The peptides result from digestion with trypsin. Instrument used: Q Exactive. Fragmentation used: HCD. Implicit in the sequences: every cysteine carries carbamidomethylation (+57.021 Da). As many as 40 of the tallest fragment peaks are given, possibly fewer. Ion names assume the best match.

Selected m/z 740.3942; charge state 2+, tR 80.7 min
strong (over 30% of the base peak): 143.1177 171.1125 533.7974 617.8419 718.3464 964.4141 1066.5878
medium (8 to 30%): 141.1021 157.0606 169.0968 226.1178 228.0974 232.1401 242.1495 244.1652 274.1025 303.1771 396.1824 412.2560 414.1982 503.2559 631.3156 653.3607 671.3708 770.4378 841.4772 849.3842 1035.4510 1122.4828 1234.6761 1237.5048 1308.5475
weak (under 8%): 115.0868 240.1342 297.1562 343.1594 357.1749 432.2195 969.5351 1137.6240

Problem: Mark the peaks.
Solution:
  244.1652 y(2)
  412.2560 y(4)
  671.3708 y(7)
  770.4378 y(8)
  841.4772 y(9)
  969.5351 y(10)
  1066.5878 y(11)
  533.7974 y(11)^2+
  1137.6240 y(12)
  1234.6761 y(13)
  617.8419 y(13)^2+
  653.3607 y(14)^2+
  343.1594 b(4)
  414.1982 b(5)
  157.0606 b(2)-H2O
  228.0974 b(3)-H2O
  141.1021 AP-CO internal
  143.1177 AV-CO internal
  169.0968 AP internal
  171.1125 AV internal
  226.1178 PQ internal
  240.1342 APA internal
  297.1562 APQ internal
  357.1749 TSAP internal

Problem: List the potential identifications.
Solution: SSAPAPQAVTSAPAPK
Match probability: 0.99

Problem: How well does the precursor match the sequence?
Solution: That is an error of +0.6 ppm, since the calculated m/z is 740.3937.

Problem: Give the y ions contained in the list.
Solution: y2, y4, y7, y8, y9, y10, y11, y12, y13 and y14.

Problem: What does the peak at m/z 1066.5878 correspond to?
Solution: m/z 1066.5878 is labelled y(11), which refers to the last 11 residues (PQAVTSAPAPK), charge 1+.